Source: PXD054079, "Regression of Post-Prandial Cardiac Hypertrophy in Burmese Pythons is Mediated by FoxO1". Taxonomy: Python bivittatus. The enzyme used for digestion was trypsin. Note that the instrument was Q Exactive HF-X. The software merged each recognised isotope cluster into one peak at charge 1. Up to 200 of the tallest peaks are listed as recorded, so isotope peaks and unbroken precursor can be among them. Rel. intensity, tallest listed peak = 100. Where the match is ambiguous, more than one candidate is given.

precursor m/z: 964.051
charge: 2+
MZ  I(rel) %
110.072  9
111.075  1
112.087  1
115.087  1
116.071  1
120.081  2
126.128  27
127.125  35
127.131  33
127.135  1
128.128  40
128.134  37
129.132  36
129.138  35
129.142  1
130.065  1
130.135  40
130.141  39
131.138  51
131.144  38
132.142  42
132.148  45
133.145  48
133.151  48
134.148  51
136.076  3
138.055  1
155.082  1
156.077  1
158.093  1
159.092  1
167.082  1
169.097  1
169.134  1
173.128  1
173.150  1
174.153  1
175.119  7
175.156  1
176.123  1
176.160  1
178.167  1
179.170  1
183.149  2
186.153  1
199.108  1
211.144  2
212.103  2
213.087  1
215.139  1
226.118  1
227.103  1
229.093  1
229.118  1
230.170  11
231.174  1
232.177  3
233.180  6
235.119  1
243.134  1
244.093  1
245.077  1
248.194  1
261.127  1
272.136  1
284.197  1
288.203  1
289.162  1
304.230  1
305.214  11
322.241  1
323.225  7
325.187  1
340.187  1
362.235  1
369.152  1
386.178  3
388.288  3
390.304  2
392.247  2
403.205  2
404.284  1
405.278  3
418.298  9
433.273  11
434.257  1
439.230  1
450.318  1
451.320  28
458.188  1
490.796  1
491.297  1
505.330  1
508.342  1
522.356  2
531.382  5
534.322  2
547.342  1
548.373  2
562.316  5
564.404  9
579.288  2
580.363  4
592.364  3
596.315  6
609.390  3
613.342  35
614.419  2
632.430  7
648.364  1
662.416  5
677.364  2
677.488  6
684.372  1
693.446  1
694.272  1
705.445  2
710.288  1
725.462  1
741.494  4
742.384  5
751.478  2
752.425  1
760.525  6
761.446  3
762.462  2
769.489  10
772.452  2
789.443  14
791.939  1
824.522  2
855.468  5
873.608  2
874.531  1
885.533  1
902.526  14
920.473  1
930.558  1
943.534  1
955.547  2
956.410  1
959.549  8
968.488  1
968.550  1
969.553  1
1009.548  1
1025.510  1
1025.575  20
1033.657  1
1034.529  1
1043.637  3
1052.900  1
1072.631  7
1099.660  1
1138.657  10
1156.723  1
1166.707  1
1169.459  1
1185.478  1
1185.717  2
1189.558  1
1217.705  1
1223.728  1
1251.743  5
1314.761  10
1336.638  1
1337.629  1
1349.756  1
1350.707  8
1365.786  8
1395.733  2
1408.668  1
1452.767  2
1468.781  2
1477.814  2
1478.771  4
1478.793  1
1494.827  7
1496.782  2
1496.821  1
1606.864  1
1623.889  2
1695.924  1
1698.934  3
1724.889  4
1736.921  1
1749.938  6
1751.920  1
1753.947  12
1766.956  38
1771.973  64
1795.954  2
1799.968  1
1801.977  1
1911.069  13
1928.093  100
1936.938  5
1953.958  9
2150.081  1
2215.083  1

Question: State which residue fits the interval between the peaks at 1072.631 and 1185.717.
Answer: The spacing of 113.086 matches leucine or isoleucine (L/I), whose residue mass is 113.084.

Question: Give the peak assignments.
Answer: 175.12 = y1, 289.16 = y2, 403.21 = y3, 613.34 = y5, 742.38 = y6, 855.47 = y7, 968.55 = y8, 1025.58 = y9, 1138.66 = y10, 1251.74 = y11, 1365.79 = y12, 1494.83 = y13, 433.27 = b1, 562.32 = b2, 789.44 = b4, 902.53 = b5, 959.55 = b6, 1072.63 = b7, 1185.72 = b8, 1314.76 = b9, 158.09 = y1-NH3, 272.14 = y2-NH3, 386.18 = y3-NH3, 596.32 = y5-NH3, 1477.81 = y13-NH3, 405.28 = a1, 534.32 = a2, 648.36 = a3, 761.45 = a4, 874.53 = a5, 284.20 = internal LIG, 325.19 = internal PIN, 340.19 = internal LEP, 439.23 = internal PINN, 112.09 = Imm-R-NH3, 305.21 = whole tag, 126.13 = reporter ion, 127.13 = reporter ion, 127.13 = reporter ion, 127.14 = reporter ion, 128.13 = reporter ion, 128.13 = reporter ion, 129.13 = reporter ion, 129.14 = reporter ion, 129.14 = reporter ion, 130.14 = reporter ion, 130.14 = reporter ion, 131.14 = reporter ion, 131.14 = reporter ion, 132.14 = reporter ion, 132.15 = reporter ion, 133.15 = reporter ion, 133.15 = reporter ion, 134.15 = reporter ion, 176.12 = y1 isotope, 969.55 = y8 isotope

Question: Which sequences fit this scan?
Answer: [TMTpro]-QENLIGLLEPINNR
Match probability: 99%